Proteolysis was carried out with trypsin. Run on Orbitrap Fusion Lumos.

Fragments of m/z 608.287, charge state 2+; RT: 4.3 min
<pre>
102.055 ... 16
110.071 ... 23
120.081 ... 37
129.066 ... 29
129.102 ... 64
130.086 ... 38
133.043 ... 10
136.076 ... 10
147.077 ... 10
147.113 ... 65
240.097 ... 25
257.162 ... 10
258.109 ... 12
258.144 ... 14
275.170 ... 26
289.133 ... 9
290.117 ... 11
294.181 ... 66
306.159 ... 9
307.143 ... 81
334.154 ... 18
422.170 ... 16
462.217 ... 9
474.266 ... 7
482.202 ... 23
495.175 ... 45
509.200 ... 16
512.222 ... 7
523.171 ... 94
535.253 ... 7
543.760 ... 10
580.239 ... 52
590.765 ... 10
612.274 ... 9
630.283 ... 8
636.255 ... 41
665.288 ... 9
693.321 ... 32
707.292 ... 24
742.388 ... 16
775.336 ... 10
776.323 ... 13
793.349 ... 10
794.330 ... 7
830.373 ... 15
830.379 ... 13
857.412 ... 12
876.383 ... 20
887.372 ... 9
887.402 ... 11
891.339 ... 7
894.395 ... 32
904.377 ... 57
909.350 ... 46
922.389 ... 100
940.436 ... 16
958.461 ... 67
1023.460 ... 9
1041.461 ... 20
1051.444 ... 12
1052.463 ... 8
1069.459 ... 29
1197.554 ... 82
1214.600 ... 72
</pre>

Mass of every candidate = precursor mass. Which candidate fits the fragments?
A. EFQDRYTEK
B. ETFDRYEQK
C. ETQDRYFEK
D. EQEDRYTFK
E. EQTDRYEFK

Best fit: E
In terms of matched b and y ions, the counts are 3 for A, 4 for B, 7 for C, 7 for D and 11 for E.

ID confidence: almost certain, 99%
Peak labels:
102.06: a1
120.08: imm(F)
129.10: y1-H2O
130.09: y1-NH3
136.08: imm(Y)
147.11: y1
240.10: b2-H2O
258.11: b2
294.18: y2
535.25: y8-NH3 2+
543.76: y8 2+
612.27: b5-H2O
630.28: b5
742.39: y5
775.34: b6-H2O
776.32: b6-NH3
793.35: b6
857.41: y6
894.40: a7
904.38: b7-H2O
922.39: b7
958.46: y7
1041.46: a8
1051.44: b8-H2O
1069.46: b8